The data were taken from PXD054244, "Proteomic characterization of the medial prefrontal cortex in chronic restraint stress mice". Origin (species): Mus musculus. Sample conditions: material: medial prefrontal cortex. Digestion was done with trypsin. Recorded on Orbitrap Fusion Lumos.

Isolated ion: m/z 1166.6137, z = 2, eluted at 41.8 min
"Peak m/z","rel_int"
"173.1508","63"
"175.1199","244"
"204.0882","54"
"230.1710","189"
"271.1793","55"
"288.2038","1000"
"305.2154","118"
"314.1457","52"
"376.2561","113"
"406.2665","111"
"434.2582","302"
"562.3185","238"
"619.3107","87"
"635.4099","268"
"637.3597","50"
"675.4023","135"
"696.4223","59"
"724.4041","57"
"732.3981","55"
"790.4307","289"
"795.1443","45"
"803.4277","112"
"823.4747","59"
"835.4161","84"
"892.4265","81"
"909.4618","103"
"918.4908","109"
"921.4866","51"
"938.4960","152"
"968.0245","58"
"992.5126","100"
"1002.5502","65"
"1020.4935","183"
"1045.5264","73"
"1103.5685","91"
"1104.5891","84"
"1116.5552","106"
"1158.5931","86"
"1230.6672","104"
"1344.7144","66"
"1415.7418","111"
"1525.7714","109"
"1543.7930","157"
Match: (tmtpro)-EQLDQANLANQALSEDIR [near certain]
Elemental formula: C91[13C]7H163N27[15N]2O36
Monoisotopic mass: 2331.1991 Da
Share of listed intensity explained: 56%
Backbone bonds with an ion: 12 of 17
From protein: Rootletin (Crocc, Q8CJ40)
Observed mass: 2331.213 Da
Assignments: 288.2038 y2 | 434.2582 b1 | 790.4307 b4 | 175.1199 y1 | 562.3185 b2 | 675.4023 b3 | 305.2154 whole tag | 803.4277 y7 | 406.2665 a1 | 1525.7714 y14-NH3 | 918.4908 b5 | 1103.5685 b7 | 619.3107 y5 | 1045.5264 y9 | 732.3981 y6 | 271.1793 y2-NH3 | 314.1457 internal QAN